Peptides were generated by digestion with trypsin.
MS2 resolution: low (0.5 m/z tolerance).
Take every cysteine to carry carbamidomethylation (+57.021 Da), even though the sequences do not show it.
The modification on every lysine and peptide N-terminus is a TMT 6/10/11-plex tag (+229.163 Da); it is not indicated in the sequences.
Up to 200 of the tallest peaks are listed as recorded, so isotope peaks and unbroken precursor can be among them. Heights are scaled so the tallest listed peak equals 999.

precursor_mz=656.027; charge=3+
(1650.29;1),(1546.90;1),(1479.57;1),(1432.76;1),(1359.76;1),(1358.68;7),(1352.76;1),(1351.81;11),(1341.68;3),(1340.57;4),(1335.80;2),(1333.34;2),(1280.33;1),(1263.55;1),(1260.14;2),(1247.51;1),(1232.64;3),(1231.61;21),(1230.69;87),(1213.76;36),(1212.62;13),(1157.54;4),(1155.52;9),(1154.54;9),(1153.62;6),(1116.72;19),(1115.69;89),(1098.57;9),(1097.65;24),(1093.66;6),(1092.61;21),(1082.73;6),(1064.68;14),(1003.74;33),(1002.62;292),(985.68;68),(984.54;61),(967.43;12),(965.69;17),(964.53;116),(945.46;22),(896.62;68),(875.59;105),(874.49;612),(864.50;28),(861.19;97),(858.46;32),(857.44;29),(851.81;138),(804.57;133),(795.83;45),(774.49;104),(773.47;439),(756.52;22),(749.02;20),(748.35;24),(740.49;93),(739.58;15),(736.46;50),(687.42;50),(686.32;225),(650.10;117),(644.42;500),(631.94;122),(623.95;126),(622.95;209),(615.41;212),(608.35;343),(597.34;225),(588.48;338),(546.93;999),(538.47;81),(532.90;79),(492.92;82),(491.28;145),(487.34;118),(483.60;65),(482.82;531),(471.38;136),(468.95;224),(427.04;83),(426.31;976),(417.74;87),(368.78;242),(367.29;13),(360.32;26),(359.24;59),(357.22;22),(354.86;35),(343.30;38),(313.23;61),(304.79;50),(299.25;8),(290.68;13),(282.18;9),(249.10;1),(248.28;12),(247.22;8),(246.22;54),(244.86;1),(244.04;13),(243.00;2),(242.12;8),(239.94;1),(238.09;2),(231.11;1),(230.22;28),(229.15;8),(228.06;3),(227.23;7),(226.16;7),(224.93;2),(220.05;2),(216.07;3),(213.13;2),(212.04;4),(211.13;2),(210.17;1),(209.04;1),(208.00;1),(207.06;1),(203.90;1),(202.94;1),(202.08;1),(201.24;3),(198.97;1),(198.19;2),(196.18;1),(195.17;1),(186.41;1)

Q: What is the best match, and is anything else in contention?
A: LQHQDLQTSAQQIAR
Confidence in the match: confident, 99%

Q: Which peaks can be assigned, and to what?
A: b(7)++ (546.93) | b(5)++ (426.31) | y(8) (874.49) | b(6)++ (482.82) | y(7) (773.47) | b(3) (608.35) | b(8)-H2O++ (588.48) | y(9) (1002.62) | b(4)++ (368.78) | b(8)++ or y(5)-H2O (597.34) | y(6) (686.32) | y(5) (615.41) | b(2) (471.38) | b(12)++ (804.57) | b(9)-H2O++ (631.94) | y(4) (487.34) | prec-H2O+++ (650.10) | b(6) (964.53) | y(8) 13C (875.59) | y(7) 13C (774.49) | b(13)++ (861.19) | b(11)++ (740.49) | y(10) (1115.69) | y(11) (1230.69) | y(9)-H2O++ (492.92) | b(14)++ (896.62) | y(9)-H2O (984.54) | y(3) (359.24) | y(2) (246.22) | y(6) 13C (687.42) | b(3)++ (304.79) | b(4) (736.46) | b(1) (343.30) | y(9) 13C (1003.74) | y(8)-NH3 (857.44) | y(13)++ (748.35) | y(10)-H2O (1097.65) | y(7)-NH3 (756.52) | b(7) (1092.61) | y(11) 13C (1231.61) | y(10) 13C (1116.72) | b(6) 13C (965.69) | y(10)-H2O 13C (1098.57) | b(7) 13C (1093.66)

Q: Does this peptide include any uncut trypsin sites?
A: Missed sites: 0.

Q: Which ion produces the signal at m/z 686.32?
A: m/z 686.32 is due to y(6), that is, the last 6 residues (AQQIAR), charge 1+.

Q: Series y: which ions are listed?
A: y2, y3, y4, y5, y6, y7, y8, y9, y10, y11 and y13.

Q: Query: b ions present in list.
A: b1, b2, b3, b4, b5, b6, b7, b11, b12, b13 and b14.